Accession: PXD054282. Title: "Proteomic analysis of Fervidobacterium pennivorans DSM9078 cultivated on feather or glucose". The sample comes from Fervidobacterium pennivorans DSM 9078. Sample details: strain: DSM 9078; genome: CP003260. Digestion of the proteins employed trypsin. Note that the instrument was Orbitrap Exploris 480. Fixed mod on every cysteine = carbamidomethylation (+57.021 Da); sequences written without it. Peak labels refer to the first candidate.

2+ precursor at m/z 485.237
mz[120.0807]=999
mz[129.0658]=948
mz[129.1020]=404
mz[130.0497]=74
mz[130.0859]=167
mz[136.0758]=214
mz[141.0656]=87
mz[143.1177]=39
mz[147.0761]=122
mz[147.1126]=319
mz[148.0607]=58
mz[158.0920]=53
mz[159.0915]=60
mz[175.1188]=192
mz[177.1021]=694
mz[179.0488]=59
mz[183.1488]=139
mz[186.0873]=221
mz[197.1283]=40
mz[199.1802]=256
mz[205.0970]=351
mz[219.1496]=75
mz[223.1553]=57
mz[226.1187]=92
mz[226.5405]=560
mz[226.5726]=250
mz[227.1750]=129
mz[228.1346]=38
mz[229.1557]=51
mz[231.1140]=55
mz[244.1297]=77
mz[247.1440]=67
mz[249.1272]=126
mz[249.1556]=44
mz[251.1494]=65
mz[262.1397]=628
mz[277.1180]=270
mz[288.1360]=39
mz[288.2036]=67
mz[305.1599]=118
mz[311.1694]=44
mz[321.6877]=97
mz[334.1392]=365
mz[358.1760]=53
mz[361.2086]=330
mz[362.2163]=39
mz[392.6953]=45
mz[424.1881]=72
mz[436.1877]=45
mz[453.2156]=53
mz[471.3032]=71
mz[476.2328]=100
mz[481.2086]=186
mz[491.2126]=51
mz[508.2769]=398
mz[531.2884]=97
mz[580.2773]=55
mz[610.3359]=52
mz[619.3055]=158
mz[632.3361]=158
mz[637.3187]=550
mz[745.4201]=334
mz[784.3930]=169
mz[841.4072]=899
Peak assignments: [(147.1126, "y1"), (262.1397, "y2"), (361.2086, "y3"), (508.2769, "y4"), (637.3187, "y5"), (784.3930, "y6"), (392.6953, "y6^2"), (841.4072, "y7"), (129.0658, "b2"), (186.0873, "b3"), (129.1020, "y1-H2O"), (130.0859, "y1-NH3"), (244.1297, "y2-H2O"), (619.3055, "y5-H2O"), (158.0920, "a3"), (476.2328, "parent-H2O^2"), (177.1021, "internal GF-CO"), (205.0970, "internal GF"), (219.1496, "internal FV-CO"), (247.1440, "internal FV"), (277.1180, "internal FE"), (334.1392, "internal GFE"), (424.1881, "internal FEF"), (481.2086, "internal GFEF"), (491.2126, "internal EFVD"), (120.0807, "immonium F")]
Top candidate: GAGFEFVDK, near certain, 99%
Modified residues: none
Elemental formula: C45H64N10O14
Calculated mass: 968.4603 Da
Share of listed intensity explained: 68%
Cleavages seen: 7 of 8
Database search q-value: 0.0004
From protein: Elongation factor G (Ferpe_0029, H9U9J8)
Organism: Fervidobacterium pennivorans
Observed mass: 968.459 Da